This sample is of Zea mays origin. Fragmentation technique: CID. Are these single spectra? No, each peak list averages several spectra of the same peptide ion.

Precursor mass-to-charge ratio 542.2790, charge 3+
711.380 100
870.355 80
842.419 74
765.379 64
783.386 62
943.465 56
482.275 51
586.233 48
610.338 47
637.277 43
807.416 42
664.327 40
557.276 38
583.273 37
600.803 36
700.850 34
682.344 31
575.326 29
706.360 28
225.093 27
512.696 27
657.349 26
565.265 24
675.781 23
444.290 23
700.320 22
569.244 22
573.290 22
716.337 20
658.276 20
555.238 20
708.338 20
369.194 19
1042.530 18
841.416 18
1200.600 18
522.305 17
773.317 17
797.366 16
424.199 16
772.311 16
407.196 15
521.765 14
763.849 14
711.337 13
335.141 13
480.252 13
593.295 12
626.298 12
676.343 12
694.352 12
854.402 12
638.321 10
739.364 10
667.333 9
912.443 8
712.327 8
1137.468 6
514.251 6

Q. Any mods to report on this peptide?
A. Nope.

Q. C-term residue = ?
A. Arginine, symbol R.

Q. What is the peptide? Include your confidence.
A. SHSIGTVTMTQLHGR, probability 0.99

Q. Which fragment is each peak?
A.
711.380	y6
842.419	y7
765.379	b8-18
783.386	b8
943.465	y8
482.275	y4
610.338	y5
664.327	b7-18
583.273	b6
600.803	y11(2+)
700.850	y13(2+)
682.344	b7
225.093	b2
657.349	y12(2+)
565.265	b6-18
369.194	y3
1042.530	y9
1200.600	y11
407.196	b4-18
521.765	y9(2+)
480.252	internal-TQLH
694.352	y6-17

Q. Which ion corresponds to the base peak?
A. The signal at m/z 711.380 corresponds to y6, namely the last 6 residues (TQLHGR), charge 1+.